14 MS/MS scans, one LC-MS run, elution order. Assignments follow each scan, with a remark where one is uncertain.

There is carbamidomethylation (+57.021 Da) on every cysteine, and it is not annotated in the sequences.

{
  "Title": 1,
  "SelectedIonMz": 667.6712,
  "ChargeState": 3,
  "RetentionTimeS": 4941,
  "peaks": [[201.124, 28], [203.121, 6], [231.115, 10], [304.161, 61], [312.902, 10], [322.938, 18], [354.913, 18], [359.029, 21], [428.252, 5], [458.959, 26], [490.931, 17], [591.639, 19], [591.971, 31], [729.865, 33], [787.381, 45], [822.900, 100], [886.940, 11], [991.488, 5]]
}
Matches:
  DLKAN(deam)GNRVVLEGNTDER [85%]
Peak assignments: y15^2 = 822.90, y2 = 304.16, y14^2 = 787.38, y13^2 = 729.87, a2 = 201.12, y16^2 = 886.94, b4 = 428.25

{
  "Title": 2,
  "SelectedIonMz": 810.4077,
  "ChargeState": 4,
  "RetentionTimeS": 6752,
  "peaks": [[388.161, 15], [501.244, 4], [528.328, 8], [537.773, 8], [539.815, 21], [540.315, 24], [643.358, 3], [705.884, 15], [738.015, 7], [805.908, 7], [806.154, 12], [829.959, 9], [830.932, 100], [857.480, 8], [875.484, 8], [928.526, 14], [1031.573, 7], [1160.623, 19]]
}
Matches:
  RAGQPAAEGVHWSSKGEGEFEVATIDKPQR picked at isotope +1 [45%]
  RAGQPAAEGVHWSSKGEGEFEVATVEKPQR picked at isotope +1 [15%]
The fragments do not clearly separate these candidates.
Peak assignments (first sequence): y8 = 928.53, p-NH3^4 iso1 = 806.15, y7 = 857.48, b11^2 = 537.77, y4 = 528.33, p-NH3^4 = 805.91, y5 = 643.36

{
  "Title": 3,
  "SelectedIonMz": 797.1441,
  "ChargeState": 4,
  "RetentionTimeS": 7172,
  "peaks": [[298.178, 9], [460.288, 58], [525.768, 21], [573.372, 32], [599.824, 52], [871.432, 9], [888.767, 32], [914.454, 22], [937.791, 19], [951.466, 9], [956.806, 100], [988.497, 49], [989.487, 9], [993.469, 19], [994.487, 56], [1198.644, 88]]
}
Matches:
  TTIGFGSPNKQGKEDCHGAPLGNDEIALTR picked at isotope +2 [90%]
Peak assignments: y27^3 = 956.81, y11 = 1198.64, y4 = 460.29, y28^3 = 994.49, y11^2 = 599.82, y9 = 988.50, y25^3 = 888.77, y5 = 573.37, y8-NH3 = 914.45, y26^3 = 937.79, b19^2 = 993.47, b3-H2O = 298.18, y18-H2O^2 = 989.49

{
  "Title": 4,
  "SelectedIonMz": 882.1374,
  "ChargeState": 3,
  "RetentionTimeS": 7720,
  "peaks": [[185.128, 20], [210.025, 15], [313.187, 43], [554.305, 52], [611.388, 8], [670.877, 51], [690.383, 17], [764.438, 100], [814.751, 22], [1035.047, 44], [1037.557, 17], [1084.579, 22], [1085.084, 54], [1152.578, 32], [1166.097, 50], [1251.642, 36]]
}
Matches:
  ALQYVVDNDRESLTLVHKGNIMK picked at isotope +1 [45%]
  ALQYVVDNDRESLTIVHKGNIMK picked at isotope +1 [15%]
The I/L forms fit the peaks equally well.
Peak assignments (first sequence): y19^2 iso1 = 1085.08, y12^2 = 670.88, y20^2 = 1166.10, y18^2 = 1035.05, b3 = 313.19, y19^2 = 1084.58, b2 = 185.13

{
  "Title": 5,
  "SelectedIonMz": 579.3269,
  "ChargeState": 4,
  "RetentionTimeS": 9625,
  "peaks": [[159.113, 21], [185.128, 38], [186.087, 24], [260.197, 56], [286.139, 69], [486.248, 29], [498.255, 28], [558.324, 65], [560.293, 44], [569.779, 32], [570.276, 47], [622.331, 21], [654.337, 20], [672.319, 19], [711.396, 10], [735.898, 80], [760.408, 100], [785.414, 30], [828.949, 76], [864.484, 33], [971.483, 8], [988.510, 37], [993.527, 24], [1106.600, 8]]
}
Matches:
  AKGTSLVSVAGVHIEPLGVYSTK picked at isotope +1 [90%]
Peak assignments: y14^2 = 735.90, y16^2 = 828.95, b6 = 558.32, y8 = 864.48, y4 = 498.26, y9 = 993.53, y11^2 = 622.33, y6 = 654.34, y10 = 1106.60

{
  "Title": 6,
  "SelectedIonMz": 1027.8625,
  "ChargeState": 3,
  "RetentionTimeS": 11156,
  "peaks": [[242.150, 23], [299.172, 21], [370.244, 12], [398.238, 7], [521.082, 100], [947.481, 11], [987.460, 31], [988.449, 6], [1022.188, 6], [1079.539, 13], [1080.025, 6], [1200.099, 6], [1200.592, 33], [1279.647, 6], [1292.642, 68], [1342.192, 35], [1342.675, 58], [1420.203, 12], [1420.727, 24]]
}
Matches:
  LQGVVGQLQGAAHALAQSAGHVGDNAGAAQQR picked at isotope +1 [60%]
Peak assignments: y27^2 = 1292.64, y25^2 iso1 = 1200.59, y10 = 987.46, b2 = 242.15, b3 = 299.17, y23^2 = 1079.54, a4 = 370.24, b4 = 398.24, y25^2 = 1200.10

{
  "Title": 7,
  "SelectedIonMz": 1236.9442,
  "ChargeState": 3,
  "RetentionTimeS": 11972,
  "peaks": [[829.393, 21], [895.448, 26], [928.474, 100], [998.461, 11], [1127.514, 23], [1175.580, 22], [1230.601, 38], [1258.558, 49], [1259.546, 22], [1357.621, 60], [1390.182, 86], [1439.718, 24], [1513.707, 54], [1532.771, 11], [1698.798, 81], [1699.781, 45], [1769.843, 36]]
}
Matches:
  NDTVGDKVVPISIHGDAAFAGQGVVMETFQMSQTR picked at isotope +3 [60%]
  NDTVGDKVVPISIHGDAAFAGQ(deam)GVVMETFQMSQTR picked at isotope +2 [20%]
  NDSVGDKVLPISIHGDAAFAGQGVVMETFQMSQTR picked at isotope +3 [10%]
Peak assignments (first sequence): b9 = 928.47, y15 = 1698.80, y11 = 1357.62, y13 = 1513.71, y10 = 1258.56, y16 = 1769.84, b18^2 = 895.45, y9 = 1127.51, b8 = 829.39, y8 = 998.46

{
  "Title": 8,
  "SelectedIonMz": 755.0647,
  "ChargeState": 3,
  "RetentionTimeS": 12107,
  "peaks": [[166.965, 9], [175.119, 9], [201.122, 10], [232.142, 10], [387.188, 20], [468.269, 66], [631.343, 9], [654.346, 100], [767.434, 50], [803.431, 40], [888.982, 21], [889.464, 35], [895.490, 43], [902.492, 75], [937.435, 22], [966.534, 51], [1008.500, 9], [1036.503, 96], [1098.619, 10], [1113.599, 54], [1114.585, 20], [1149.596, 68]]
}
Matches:
  VTDAVHAEGGVIFAQLWHVGR picked at isotope +1 [99%]
Peak assignments: y5 = 654.35, b11 = 1036.50, b12 = 1149.60, y4 = 468.27, y9 = 1113.60, y8 = 966.53, y6 = 767.43, y7 = 895.49, b17-NH3^2 = 889.46, b10 = 937.44, y16^2 = 888.98, b4 = 387.19, y2 = 232.14, b2 = 201.12, y1 = 175.12

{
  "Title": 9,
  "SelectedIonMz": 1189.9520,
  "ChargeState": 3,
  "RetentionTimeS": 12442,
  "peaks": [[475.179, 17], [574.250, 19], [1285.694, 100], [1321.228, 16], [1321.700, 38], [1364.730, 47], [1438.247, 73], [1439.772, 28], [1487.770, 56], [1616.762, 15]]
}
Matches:
  EFDTVVFSAPVNTVQGPVKTQFGYHLLEVTSR picked at isotope +2 [60%]
Peak assignments: y23^2 = 1285.69, y26^2 = 1438.25, y27^2 = 1487.77, y25^2 = 1364.73, y11 = 1321.70, b5-H2O = 574.25, b4-H2O = 475.18, y24^2 = 1321.23

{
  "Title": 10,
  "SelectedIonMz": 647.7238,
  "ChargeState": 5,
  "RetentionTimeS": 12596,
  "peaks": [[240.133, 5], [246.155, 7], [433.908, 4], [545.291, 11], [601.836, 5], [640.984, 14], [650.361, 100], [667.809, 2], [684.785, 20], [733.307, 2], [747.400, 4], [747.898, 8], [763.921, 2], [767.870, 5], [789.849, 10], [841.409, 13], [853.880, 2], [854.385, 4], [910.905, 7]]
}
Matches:
  SWVEHAN(deam)GHSDFPLQNLPLGIFSRPGEAR picked at isotope +2 [90%]
Peak assignments: y12^2 = 650.36, b12^2 = 684.79, y10^2 = 545.29, b14^2 = 789.85, y2 = 246.16, b16^2 = 910.91, y11^2 = 601.84, b15^2 iso1 = 854.39, y12^3 = 433.91, y14^2 = 763.92, b13^2 = 733.31, b15^2 = 853.88

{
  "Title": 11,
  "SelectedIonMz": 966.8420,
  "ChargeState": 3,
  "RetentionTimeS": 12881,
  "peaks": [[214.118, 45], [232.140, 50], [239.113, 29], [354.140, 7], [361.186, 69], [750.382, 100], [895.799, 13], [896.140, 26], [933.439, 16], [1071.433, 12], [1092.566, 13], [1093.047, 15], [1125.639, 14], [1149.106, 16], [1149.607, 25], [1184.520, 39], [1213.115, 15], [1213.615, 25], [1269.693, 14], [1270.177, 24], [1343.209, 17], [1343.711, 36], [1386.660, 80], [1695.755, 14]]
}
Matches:
  NVFLQLNADKIAGKPENIVENMIN(deam)GR [90%]
Peak assignments: y12 = 1386.66, b3 = 361.19, y2 = 232.14, b2 = 214.12, y24^2 iso1 = 1343.71, y24^3 iso1 = 896.14, y21^2 iso1 = 1149.61, y22^2 iso1 = 1213.62, y24^2 = 1343.21, y21^2 = 1149.11, y8 = 933.44, y22^2 = 1213.12, y23^2 = 1269.69, y20^2 = 1092.57, y24^3 = 895.80

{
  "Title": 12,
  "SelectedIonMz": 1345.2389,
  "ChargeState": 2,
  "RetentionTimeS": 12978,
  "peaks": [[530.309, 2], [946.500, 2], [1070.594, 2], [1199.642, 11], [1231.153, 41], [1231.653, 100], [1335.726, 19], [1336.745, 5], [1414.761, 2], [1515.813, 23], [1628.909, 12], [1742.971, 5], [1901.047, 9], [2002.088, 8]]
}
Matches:
  LLPESFTGTLITSKEIQGLELNAGR picked at isotope +2 [90%]
Peak assignments: y23^2 iso1 = 1231.65, y23^2 = 1231.15, y14 = 1515.81, p-NH3^2 = 1335.73, y15 = 1628.91, y11 = 1199.64, y13 = 1414.76, b9 = 946.50, y5 = 530.31, y10 = 1070.59

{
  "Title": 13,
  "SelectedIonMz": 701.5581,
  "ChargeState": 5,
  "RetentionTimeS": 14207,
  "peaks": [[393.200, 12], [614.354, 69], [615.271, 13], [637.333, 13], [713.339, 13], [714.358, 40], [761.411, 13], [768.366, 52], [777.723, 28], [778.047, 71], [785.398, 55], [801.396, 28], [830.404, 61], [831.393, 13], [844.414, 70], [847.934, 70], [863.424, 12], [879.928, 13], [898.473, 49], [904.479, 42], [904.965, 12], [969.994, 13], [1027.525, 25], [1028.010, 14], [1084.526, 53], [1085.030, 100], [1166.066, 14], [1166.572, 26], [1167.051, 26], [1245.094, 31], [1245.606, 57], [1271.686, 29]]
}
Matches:
  LM(ox)NAANVAIVSAYNDMLSAHQPYLHFPEQIK picked at isotope +2 [85%]
Peak assignments: y18^2 iso1 = 1085.03, y14^2 = 847.93, y5 = 614.35, y21^3 = 830.40, y21^2 iso1 = 1245.61, y18^2 = 1084.53, y7 = 898.47, y15^2 = 904.48, y21^2 = 1245.09, y10 = 1271.69, y19^3 = 777.72, b8 = 801.40, y19^2 iso1 = 1166.57, y17^2 = 1027.53, y19^2 = 1166.07, y16^2 = 969.99, b7-NH3 = 713.34, y6 = 761.41, y22^3 = 863.42

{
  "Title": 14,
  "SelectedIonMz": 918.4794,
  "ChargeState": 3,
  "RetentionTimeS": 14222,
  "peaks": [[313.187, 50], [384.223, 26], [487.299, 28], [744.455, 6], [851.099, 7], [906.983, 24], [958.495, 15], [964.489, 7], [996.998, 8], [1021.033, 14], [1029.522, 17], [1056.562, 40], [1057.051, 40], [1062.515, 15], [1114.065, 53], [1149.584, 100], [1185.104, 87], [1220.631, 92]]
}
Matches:
  ALQAAADALDAARAELTAANELDLAAGR picked at isotope +1 [90%]
Peak assignments: y23^2 = 1149.58, y25^2 = 1220.63, y24^2 = 1185.10, y22^2 = 1114.07, b3 = 313.19, y21^2 = 1056.56, y5 = 487.30, b4 = 384.22, y18^2 = 906.98, y10 = 1029.52, y9 = 958.50, y20^2 = 1021.03, y19^2 = 964.49

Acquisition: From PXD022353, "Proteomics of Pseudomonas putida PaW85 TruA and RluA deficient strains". The sample was sourced from Pseudomonas putida KT2440. Experimental condition: strain: PaW85 (KT2440 isogenic); material: whole cells; genotype: truA deletion; medium: M9 glucose + casamino acids; time: mid-log phase. The digestion used trypsin. Spectra were acquired on LTQ Orbitrap XL.